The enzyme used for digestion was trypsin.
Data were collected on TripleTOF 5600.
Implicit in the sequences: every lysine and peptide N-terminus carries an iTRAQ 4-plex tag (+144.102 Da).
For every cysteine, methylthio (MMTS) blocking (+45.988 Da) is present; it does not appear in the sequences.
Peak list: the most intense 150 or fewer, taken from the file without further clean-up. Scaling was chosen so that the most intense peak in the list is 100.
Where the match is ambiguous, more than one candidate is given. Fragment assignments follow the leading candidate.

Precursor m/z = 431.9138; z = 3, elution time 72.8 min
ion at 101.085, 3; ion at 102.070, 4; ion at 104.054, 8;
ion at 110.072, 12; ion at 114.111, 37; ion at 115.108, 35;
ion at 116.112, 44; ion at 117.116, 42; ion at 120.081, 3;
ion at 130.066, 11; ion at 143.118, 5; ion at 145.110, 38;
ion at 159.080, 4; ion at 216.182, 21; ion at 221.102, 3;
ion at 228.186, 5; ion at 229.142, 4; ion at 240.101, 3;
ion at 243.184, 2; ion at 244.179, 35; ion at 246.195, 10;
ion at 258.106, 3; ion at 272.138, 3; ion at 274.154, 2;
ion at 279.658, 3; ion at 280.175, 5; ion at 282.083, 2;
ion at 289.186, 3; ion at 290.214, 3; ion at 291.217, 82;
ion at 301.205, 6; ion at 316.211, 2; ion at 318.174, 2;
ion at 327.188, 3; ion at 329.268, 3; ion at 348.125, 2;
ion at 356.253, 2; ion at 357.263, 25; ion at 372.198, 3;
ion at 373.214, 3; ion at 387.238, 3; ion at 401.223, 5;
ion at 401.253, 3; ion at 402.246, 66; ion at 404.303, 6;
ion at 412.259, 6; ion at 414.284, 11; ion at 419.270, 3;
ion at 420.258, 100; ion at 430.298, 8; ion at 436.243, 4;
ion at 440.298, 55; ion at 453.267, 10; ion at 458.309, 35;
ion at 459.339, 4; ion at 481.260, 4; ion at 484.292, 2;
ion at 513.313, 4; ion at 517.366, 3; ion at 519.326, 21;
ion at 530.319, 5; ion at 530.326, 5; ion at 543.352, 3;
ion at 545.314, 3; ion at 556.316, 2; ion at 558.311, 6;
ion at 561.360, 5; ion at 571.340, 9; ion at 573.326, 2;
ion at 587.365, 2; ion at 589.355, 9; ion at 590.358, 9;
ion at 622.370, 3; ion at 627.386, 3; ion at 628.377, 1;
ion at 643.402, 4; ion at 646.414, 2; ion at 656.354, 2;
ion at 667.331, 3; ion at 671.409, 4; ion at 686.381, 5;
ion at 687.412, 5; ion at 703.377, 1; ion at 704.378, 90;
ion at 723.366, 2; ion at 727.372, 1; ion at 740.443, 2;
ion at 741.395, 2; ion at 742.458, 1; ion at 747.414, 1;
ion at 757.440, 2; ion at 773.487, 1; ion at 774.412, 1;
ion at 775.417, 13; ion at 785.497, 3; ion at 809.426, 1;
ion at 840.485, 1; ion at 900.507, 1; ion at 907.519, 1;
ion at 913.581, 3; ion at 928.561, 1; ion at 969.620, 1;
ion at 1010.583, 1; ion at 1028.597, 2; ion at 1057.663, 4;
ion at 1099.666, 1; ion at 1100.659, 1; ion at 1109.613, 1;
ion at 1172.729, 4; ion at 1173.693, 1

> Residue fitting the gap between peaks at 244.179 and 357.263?
A residue mass of 113.084, that of leucine or isoleucine (L/I), matches the observed gap of 113.084.

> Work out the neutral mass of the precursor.
The neutral mass is 1292.720 Da, from (m/z − 1.00728) × 3.

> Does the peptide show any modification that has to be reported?
No, none to report.

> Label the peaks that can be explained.
  291.217 y1
  420.258 y2
  519.326 y3
  244.179 b1
  357.263 b2
  458.309 b3
  589.355 b4
  704.378 b5
  775.417 b6
  402.246 y2-18
  440.298 b3-18
  571.340 b4-18
  216.182 a1
  329.268 a2
  561.360 a4
  348.125 int. TMD
  104.054 imm M
  145.110 tag ion
  114.111 tag reporter
  115.108 tag reporter
  116.112 tag reporter
  117.116 tag reporter

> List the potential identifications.
VLTMDAVEK
Chance of being right: 99%